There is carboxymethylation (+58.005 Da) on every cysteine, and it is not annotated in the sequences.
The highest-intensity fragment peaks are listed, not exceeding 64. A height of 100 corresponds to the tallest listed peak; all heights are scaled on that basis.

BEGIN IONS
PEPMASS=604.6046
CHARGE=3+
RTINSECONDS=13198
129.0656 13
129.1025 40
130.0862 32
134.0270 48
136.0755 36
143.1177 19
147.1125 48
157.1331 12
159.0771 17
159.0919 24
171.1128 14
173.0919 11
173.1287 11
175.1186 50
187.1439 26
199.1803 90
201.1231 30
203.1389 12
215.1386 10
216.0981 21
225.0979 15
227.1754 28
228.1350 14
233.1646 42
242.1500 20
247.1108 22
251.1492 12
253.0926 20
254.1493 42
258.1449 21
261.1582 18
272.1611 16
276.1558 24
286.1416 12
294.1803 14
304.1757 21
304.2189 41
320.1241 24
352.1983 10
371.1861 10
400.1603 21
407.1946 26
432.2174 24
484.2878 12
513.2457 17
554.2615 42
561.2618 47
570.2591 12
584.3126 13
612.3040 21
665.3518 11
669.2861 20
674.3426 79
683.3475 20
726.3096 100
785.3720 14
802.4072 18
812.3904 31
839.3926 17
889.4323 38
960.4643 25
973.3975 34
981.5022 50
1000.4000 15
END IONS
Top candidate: LFDHVAECLGDFMEK
Reliability: 99%
Mods: only the fixed ones | Molecular formula: C80H118N18O26S2 | Theoretical neutral mass: 1810.7906 Da | Error: +0.8 ppm | Explained intensity: 37% | Measured neutral mass: 1810.792 Da
What each peak is: y1 (147.11), y2 (276.16), y3 (407.19), y4 (554.26), y5 (669.29), y6 (726.31), y7 (839.39), y8 (1000.40), b2 (261.16), b4 (513.25), b5 (612.30), b6 (683.35), b7 (812.39), b8 (973.40), y1-H2O (129.10), y1-NH3 (130.09), y2-H2O (258.14), a2 (233.16), a5 (584.31), internal GDF (320.12), internal FDH (400.16)

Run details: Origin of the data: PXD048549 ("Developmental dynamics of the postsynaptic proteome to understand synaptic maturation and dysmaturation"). The study's record names Callithrix jacchus and Mus musculus. Digestion protease: trypsin. The peptide ions were fragmented by HCD; the mass spectrometer was Q Exactive HF-X.